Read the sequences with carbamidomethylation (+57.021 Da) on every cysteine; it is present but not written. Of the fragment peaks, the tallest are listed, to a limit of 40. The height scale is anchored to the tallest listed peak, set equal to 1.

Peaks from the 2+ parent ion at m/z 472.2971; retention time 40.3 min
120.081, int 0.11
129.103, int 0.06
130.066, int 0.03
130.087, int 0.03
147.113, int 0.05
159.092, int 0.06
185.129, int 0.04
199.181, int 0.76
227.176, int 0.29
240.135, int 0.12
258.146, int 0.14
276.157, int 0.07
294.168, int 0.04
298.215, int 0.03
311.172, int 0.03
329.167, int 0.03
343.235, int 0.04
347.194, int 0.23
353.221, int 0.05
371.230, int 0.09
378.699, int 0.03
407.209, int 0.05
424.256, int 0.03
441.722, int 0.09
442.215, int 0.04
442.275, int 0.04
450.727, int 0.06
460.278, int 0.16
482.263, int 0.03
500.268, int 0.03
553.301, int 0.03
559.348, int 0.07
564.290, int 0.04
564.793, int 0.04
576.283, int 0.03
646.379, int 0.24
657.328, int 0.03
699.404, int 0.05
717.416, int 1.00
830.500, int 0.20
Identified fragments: {"y1": 147.113, "y2": 276.157, "y3": 347.194, "y4": 460.278, "y5": 559.348, "y6": 646.379, "y7": 717.416, "y8": 830.500, "b2": 227.176, "b3": 298.215, "y1-H2O": 129.103, "y1-NH3": 130.087, "y2-H2O": 258.146, "y7-H2O": 699.404, "a2": 199.181, "LA internal": 185.129, "LASV internal": 371.230}
Leading candidate: LLASVIAEK, almost certain
Mods: none | Chemical formula: C43H78N10O13 | Precursor error: +4.9 ppm | Backbone bonds with an ion: 8 of 8 | Protein: Beta-adducin (ADD2, P35612) | Position in protein: 519-527 | Observed mass: 942.580 Da

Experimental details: The sample was obtained from Homo sapiens. These are HCD spectra.